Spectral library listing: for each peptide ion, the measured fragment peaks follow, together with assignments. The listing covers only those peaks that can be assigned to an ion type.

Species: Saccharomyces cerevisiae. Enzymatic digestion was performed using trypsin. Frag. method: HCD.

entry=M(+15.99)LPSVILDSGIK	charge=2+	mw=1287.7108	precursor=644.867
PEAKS
129.103,247 y1-H2O;
130.087,69 y1-NH3;
147.114,119 y1;
197.129,42 b2-CH4SO;
233.133,999 a2;
240.135,49 SGI-H2O internal;
258.145,43 SGI internal;
261.128,124 b2;
266.151,64 PSV-H2O internal;
284.162,92 PSV internal;
397.250,59 LPSV internal;
404.253,122 y4;
514.806,132 y10 2+;
519.280,90 y5;
625.358,53 PSVILD internal;
632.364,150 y6;
745.450,178 y7;
931.542,261 y9;
1010.588,56 y10-H2O;
1028.603,818 y10
Confidence: 99%

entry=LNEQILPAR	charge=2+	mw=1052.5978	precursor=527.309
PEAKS
101.071,94 immonium Q;
102.055,82 immonium E;
112.087,23 immonium R-NH3;
141.103,48 PA-CO internal;
157.110,19 y1-H2O;
169.097,44 PA internal;
175.120,265 y1;
200.140,135 a2;
211.109,250 b2-NH3;
214.157,27 QI-CO internal;
216.099,79 NE-CO internal;
226.083,63 NE-H2O internal;
228.135,526 b2;
240.099,95 EQ-H2O internal;
242.151,26 QI internal;
244.094,135 NE internal;
246.158,49 y2;
258.110,113 EQ internal;
326.184,212 y3-NH3;
339.167,59 b3-H2O;
340.152,123 b3-NH3;
343.210,994 y3;
353.183,93 EQI-H2O internal;
357.178,271 b3;
371.194,38 EQI internal;
372.153,134 NEQ internal;
456.295,900 y4;
468.211,123 b4-NH3;
485.238,117 b4;
569.379,999 y5;
581.299,39 b5-NH3;
598.323,31 b5;
680.415,163 y6-NH3;
697.440,713 y6;
808.474,92 y7-H2O;
809.463,68 y7-NH3;
826.482,901 y7;
923.506,61 y8-NH3;
940.526,263 y8
Confidence: 99%